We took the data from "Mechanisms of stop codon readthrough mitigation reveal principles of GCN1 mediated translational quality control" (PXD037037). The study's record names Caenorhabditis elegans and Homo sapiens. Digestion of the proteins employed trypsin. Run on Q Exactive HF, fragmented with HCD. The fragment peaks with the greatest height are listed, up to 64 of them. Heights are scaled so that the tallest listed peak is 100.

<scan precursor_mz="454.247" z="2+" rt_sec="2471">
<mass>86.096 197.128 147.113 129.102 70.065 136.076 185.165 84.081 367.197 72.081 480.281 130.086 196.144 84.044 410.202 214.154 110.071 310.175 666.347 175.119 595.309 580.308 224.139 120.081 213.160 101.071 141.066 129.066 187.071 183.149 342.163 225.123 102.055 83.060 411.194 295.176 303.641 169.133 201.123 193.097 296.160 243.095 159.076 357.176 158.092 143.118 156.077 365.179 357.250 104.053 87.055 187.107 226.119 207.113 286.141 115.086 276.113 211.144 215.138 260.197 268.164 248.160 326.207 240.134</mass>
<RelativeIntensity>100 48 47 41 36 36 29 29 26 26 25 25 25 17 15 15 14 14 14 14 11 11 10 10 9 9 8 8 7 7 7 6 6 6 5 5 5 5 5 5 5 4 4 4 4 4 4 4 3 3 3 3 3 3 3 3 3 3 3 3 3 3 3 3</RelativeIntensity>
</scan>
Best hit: QLADIGYK
Match probability: 0.99
Chemical formula: C41H66N10O13 | Calculated monoisotopic mass: 906.4811 Da | Backbone bonds with an ion: 6 of 7 | Protein: Cytochrome c oxidase assembly protein COX14 (COX14, Q96I36) | Protein positions: 6-13 | Taxon: Homo sapiens
Matched peaks: 86.096 imm. L/I; 147.113 y1; 129.102 y1-H2O; 136.076 imm. Y; 84.081 imm. K-NH3; 367.197 y3; 480.281 y4; 130.086 y1-NH3; 84.044 imm. Q-NH3; 410.202 b4-H2O; 214.154 a2; 310.175 y2; 666.347 y6; 595.309 y5; 580.308 b6-H2O; 224.139 b2-H2O; 101.071 a1; 187.071 internal-AD; 225.123 b2-NH3; 295.176 b3-H2O; 296.160 b3-NH3; 159.076 internal-AD-CO; 357.176 internal-ADIG; 286.141 internal-DIG